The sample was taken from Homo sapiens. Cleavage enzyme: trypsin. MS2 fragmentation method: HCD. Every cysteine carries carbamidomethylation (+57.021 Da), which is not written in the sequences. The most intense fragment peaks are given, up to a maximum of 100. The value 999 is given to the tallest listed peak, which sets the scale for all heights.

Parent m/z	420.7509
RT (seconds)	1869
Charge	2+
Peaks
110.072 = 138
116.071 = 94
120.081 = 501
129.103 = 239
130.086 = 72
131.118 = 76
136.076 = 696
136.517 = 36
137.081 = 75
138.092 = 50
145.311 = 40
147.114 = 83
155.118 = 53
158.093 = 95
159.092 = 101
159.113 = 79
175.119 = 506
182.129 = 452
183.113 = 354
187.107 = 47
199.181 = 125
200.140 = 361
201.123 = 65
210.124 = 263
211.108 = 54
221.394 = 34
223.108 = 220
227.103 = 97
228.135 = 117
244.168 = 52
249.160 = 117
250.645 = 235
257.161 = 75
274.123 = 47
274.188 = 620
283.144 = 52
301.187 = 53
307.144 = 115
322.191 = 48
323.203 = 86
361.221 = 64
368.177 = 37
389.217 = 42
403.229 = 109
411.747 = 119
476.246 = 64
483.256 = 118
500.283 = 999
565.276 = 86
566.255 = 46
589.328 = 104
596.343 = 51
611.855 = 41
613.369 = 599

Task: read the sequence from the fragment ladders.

In neutral form, the 2+ precursor at m/z 420.7509 has a mass of 839.487 Da.

y fragments, read from the C-terminus, starting with one water and one proton (19.018):
y1 175.119: +156.101 = R
y2 274.188: +99.069 = V
y3 403.229: +129.041 = E
y4 500.283: +97.054 = P
y5 613.369: +113.086 = L/I
Subtracting the last y ion from MH+: 227.13 = possibly A + R, or L/I + N, or Q + V

Result: <gap 227.13>LPEVR, incomplete where a mass is shown. L stands for leucine or isoleucine, which have the same mass.

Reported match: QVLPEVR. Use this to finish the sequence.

227.13: QV, 227.127 by calculation
Calculated mass 839.487 Da; observed 839.487 Da.

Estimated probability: 0.99
Fragment matches:
- y4+, 500.283
- y2+, 274.188
- y5+, 613.369
- y1+, 175.119
- a2+, 200.140
- b2-H2O+, 210.124
- y4++, 250.645
- precursor-H2O++, 411.747
- y4-NH3+, 483.256
- b2+, 228.135
- y3+, 403.229
- internal PE, 227.103
- y1-NH3+, 158.093
- y2-NH3+, 257.161
- b2-NH3+, 211.108
- y5-NH3+, 596.343